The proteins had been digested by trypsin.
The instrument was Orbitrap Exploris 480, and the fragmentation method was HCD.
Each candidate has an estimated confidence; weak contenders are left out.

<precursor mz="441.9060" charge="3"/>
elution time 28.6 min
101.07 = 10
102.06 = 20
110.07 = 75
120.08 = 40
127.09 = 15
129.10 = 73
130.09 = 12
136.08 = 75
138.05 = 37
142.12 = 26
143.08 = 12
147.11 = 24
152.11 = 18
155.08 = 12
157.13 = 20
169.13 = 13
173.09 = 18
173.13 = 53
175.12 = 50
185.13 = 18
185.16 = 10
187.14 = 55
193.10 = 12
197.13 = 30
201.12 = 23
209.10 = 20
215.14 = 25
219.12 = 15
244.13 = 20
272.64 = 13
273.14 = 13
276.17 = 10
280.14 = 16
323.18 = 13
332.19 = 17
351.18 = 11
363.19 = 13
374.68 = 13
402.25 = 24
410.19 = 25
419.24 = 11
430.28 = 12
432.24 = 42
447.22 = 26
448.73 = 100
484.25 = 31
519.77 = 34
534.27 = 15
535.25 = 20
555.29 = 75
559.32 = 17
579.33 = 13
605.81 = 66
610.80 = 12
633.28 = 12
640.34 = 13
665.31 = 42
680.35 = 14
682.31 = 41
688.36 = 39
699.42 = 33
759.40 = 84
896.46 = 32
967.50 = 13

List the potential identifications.
LTAAAHAEEALAR - 0.99

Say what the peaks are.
{"102.06": "immonium E", "110.07": "immonium H", "143.08": "int(AA)", "155.08": "int(TA-H2O)", "157.13": "int(AL-CO)", "173.09": "int(TA)", "175.12": "y1", "185.13": "int(AL)", "187.14": "a2", "197.13": "b2-H2O", "209.10": "int(AH)", "215.14": "b2", "244.13": "int(TAA)", "280.14": "int(AAH)", "351.18": "int(AAAH)", "430.28": "y4", "448.73": "y8^2+", "484.25": "y9^2+", "519.77": "y10^2+", "555.29": "y11^2+", "559.32": "y5", "605.81": "y12^2+", "688.36": "y6", "759.40": "y7", "896.46": "y8", "967.50": "y9"}